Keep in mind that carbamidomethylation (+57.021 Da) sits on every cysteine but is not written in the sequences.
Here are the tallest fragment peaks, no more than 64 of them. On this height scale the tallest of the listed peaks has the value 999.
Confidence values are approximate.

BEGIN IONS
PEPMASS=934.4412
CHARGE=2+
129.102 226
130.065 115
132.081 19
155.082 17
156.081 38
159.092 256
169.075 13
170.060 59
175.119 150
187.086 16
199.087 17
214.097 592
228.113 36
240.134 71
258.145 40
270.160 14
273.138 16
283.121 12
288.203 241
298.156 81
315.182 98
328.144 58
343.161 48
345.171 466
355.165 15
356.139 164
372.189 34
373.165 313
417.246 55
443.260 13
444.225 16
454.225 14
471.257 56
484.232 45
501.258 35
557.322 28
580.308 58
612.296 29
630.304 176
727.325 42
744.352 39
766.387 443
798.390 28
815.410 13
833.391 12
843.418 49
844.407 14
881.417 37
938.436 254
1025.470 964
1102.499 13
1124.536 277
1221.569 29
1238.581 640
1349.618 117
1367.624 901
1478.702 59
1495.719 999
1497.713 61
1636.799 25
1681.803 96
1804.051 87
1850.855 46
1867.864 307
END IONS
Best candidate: WWKENVSGDWYELR (prob. 99%)
Modifications: none | Formula: C88H118N22O24 | Precursor mass error: -0.6 ppm | Share of listed intensity explained: 76% | Bond coverage: 13 of 13 | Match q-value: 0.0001 | Protein match: A-type ATP synthase subunit A (atpA, A0A060HN08) | Measured neutral mass: 1866.868 Da | Residues the ladder does not order: none
Ion assignments: W immonium at 159.092; y1 at 175.119; int KE-H2O at 240.134; int KE at 258.145; y2 at 288.203; int WK at 315.182; int ENV at 343.161; a2 at 345.171; int KEN at 372.189; b2 at 373.165; y3 at 417.246; int WKE at 444.225; int KENV at 471.257; b3-NH3 at 484.232; b3 at 501.258; y4 at 580.308; b4-H2O at 612.296; b4 at 630.304; b5-NH3 at 727.325; b5 at 744.352; y5 at 766.387; b6 at 843.418; y6 at 881.417; y7 at 938.436; y8 at 1025.470; b9 at 1102.499; y9 at 1124.536; y10 at 1238.581; y11-H2O at 1349.618; y11 at 1367.624; y12-NH3 at 1478.702; y12 at 1495.719; y13 at 1681.803

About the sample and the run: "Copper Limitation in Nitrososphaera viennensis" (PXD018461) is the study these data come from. The biological material was derived from Nitrososphaera viennensis EN76. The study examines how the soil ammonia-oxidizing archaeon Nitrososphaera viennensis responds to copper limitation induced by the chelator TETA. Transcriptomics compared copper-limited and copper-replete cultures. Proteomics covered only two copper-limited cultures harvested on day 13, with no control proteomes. Sample conditions: strain: EN76; material: cells; treatment: copper limitation (TETA chelator); time: 13 days; extract: TRIzol protein extract. Enzymatic digestion was performed using trypsin. The data come from Q Exactive Plus. Note that fragments of known charge are reported as if singly charged.